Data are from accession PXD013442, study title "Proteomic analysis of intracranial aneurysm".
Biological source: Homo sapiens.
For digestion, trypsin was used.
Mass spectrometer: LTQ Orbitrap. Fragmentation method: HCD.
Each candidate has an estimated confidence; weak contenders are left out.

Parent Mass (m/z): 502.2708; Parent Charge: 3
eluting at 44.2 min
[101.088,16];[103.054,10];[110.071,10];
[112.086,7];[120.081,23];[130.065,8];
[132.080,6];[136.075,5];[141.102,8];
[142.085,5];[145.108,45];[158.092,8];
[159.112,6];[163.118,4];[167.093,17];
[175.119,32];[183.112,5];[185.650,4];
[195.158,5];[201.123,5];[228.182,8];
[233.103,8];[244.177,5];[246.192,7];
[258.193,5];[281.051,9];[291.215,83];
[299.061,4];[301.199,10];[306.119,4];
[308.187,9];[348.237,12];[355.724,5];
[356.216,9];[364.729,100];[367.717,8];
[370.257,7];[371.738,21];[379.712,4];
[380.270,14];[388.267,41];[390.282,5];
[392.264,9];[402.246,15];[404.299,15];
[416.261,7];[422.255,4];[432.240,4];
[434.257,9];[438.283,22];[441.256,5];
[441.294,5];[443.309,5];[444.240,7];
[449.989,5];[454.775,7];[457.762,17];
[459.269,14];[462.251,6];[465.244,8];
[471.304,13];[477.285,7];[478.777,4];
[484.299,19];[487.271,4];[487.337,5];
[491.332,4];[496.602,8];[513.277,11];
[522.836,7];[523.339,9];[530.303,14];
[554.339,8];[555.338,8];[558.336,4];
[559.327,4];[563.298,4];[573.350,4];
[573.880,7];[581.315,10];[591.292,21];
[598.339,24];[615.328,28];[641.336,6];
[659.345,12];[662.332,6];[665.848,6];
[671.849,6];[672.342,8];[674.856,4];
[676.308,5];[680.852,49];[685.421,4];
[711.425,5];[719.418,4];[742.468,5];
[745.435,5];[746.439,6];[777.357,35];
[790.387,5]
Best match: (itraq4)-MSVEADINGLRR (near certain)
Molecular formula: C59[13C]3H109N20[15N]O20S; Precursor error: -2.9 ppm; Bond coverage: 7 of 11; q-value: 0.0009; Neutral mass: 1503.791 Da
Explained peaks:
| m/z | ion |
|---|---|
| 112.09 | immonium R-NH3 |
| 145.11 | whole tag |
| 158.09 | y1-NH3+ |
| 175.12 | y1+ |
| 308.19 | y5++ |
| 356.22 | y6-NH3++ |
| 364.73 | y6++ |
| 434.26 | a3+ |
| 441.26 | internal-NGLR |
| 444.24 | b3-H2O+ |
| 457.76 | y8++ |
| 462.25 | b3+ |
| 484.30 | y4-NH3+ |
| 513.28 | y9-H2O++ |
| 563.30 | y10-NH3++ |
| 591.29 | b4+ |
| 598.34 | y5-NH3+ |
| 615.33 | y11++ |
| 662.33 | b5+ |
| 665.85 | b11++ |
| 711.43 | y6-NH3+ |
| 777.36 | b6+ |